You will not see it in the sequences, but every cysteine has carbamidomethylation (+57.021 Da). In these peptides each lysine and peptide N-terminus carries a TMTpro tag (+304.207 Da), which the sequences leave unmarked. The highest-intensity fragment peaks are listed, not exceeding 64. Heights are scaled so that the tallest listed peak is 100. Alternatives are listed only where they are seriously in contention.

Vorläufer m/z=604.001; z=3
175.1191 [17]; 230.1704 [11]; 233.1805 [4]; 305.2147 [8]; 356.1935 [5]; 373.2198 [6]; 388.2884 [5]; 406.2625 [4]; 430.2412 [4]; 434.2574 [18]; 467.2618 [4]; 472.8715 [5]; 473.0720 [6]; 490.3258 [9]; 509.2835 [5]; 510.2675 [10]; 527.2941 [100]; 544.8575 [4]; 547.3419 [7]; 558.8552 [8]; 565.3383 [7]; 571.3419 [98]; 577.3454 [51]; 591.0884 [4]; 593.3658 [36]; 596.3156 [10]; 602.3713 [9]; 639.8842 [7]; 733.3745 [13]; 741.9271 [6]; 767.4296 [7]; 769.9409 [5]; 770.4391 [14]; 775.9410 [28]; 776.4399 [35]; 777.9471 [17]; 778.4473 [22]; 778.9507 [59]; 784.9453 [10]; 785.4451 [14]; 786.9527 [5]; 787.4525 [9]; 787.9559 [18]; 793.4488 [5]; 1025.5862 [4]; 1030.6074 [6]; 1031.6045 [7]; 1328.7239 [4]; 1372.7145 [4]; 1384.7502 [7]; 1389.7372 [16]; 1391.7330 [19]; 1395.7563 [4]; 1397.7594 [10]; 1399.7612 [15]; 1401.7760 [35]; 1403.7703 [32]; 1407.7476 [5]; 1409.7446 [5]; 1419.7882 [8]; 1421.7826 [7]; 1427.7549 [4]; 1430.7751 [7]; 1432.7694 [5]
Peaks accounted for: {"175.1191": "y1", "305.2147": "whole tag", "356.1935": "y3-NH3", "373.2198": "y3", "406.2625": "a1", "430.2412": "y4", "434.2574": "b1", "490.3258": "b3 2+", "509.2835": "y5-H2O", "510.2675": "y5-NH3", "527.2941": "y5", "547.3419": "b2", "558.8552": "b4 2+", "571.3419": "prec-H3PO4 3+", "593.3658": "b5-H3PO4 2+", "596.3156": "y6-H3PO4", "639.8842": "y9-H3PO4 2+", "733.3745": "y7-H3PO4"}
Assignment: EIKHS[Phospho]PGPTR
Certainty: 0.99
Modifications: phosphorylation on S5
Molecular formula: C64[13C]14H131N18[15N]4O24P
Bond coverage: 8 of 9
Order not fixed by the main ion series: P8-T9

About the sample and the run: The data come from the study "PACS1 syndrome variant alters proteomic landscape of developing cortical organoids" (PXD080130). Taxon: Homo sapiens. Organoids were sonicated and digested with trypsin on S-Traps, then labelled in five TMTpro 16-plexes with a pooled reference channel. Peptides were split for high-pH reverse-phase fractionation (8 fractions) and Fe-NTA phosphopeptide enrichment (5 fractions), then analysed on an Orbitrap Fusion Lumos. Sample conditions: material: cortical organoids. The enzyme used for digestion was trypsin. MS2 spectra: HCD, acquired on Orbitrap Fusion Lumos.